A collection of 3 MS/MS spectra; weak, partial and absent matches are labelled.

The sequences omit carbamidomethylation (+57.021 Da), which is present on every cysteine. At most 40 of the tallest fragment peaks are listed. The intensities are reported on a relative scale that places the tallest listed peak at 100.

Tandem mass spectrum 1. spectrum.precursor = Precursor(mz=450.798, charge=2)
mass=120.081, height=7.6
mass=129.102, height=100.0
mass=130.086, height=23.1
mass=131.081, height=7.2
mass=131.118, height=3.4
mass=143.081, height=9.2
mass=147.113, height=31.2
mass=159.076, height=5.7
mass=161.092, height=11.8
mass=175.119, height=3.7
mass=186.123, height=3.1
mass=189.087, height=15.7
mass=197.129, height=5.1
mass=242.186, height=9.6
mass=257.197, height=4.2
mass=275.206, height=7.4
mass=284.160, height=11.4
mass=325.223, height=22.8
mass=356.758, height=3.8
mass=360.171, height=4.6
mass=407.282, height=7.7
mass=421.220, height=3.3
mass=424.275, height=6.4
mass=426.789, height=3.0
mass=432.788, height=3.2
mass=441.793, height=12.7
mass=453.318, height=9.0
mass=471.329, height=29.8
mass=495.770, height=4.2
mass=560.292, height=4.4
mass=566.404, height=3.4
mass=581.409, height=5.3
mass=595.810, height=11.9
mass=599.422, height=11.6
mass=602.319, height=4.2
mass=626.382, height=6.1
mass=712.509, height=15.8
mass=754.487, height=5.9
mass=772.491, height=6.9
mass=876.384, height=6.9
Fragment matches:
  147.113 y1 +K
  275.206 y2 +K
  471.329 y4 +PV
  599.422 y5 +K
  712.509 y6 +L
  356.758 y6++
  407.282 y7++ +T
  189.087 b2 +ST
  626.382 b6
  754.487 b7 +K
  129.102 y1-H2O
  130.086 y1-NH3
  257.197 y2-H2O
  453.318 y4-H2O
  284.160 b3-H2O
  161.092 a2
  441.793 parent-H2O++
  197.129 int PV
  242.186 int LK
  325.223 int KPV
Match: STLKPVKK
Match confidence: 99%
Share of listed intensity explained: 76%
Bond coverage: 6 of 7
Order not shown by the fragments: P5-V6

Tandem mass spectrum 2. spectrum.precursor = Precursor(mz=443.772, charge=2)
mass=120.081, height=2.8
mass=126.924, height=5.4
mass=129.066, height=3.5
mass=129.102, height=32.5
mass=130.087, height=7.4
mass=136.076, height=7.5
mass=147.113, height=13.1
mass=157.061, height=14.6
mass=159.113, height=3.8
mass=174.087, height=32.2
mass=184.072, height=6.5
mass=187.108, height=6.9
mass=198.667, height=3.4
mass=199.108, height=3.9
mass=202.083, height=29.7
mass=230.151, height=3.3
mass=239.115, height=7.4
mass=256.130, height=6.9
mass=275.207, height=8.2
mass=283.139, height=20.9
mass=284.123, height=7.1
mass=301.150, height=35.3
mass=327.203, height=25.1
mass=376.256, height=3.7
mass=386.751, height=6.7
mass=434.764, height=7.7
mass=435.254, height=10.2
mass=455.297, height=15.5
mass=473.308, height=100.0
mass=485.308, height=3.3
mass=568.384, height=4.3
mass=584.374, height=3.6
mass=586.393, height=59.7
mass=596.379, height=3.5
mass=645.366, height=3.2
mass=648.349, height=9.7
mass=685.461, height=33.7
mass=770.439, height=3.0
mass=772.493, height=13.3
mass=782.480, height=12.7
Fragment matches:
  147.113 y1 +K
  275.207 y2 +K
  376.256 y3 +T
  473.308 y4 +P
  586.393 y5 +I
  685.461 y6 +V
  772.493 y7 +S
  386.751 y7++
  202.083 b2 +NS
  301.150 b3 +V
  129.102 y1-H2O
  130.087 y1-NH3
  455.297 y4-H2O
  568.384 y5-H2O
  184.072 b2-H2O
  283.139 b3-H2O
  284.123 b3-NH3
  174.087 a2
  434.764 parent-H2O++
  435.254 parent-NH3++
  159.113 int SV-CO
  187.108 int SV
  199.108 int PT
  230.151 int TK
  327.203 int PTK
Match: NSVIPTKK
Match confidence: 99%
Share of listed intensity explained: 84%
Bond coverage: 7 of 7
Order not shown by the fragments: none

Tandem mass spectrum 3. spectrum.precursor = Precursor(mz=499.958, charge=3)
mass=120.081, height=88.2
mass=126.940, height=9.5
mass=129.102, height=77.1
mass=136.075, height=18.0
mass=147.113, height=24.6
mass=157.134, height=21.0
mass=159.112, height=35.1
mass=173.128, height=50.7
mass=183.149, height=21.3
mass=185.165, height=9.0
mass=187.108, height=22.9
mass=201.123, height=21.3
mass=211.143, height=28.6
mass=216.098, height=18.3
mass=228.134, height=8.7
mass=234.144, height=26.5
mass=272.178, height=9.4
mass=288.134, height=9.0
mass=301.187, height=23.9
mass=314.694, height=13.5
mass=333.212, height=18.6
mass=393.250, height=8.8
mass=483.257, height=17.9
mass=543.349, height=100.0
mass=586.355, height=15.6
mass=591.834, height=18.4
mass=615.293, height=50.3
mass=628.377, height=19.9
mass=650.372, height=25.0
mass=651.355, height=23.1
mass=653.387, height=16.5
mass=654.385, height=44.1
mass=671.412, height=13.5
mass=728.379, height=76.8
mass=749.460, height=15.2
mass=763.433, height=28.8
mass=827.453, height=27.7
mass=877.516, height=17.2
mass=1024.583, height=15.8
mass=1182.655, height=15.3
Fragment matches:
  147.113 y1 +K
  234.144 y2 +S
  333.212 y3 +V
  543.349 y5 +PI
  272.178 y5++
  671.412 y6 +Q
  615.293 b5
  728.379 b6 +I
  827.453 b7 +V
  129.102 y1-H2O
  653.387 y6-H2O
  654.385 y6-NH3
Match: KELEDIVQPIVSK
Match confidence: 45%
Could also be: KELEDIVQPLVSK (prob. 45%)
The sequence fits with Ile and with Leu.

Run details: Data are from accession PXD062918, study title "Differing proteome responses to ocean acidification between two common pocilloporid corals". Sample organism: Stylophora pistillata. The study asks how two pocilloporid corals, Stylophora pistillata and Pocillopora damicornis, adjust their proteomes to ocean acidification. Colonies were kept for about two months in seawater at control (~480 ppm), moderate (~940 ppm) or high (~2800 ppm) pCO2, and whole-body tissue was analysed by label-free quantitative proteomics with three or more replicates per species and treatment. The proteins had been digested by trypsin. Method used for fragmentation: HCD.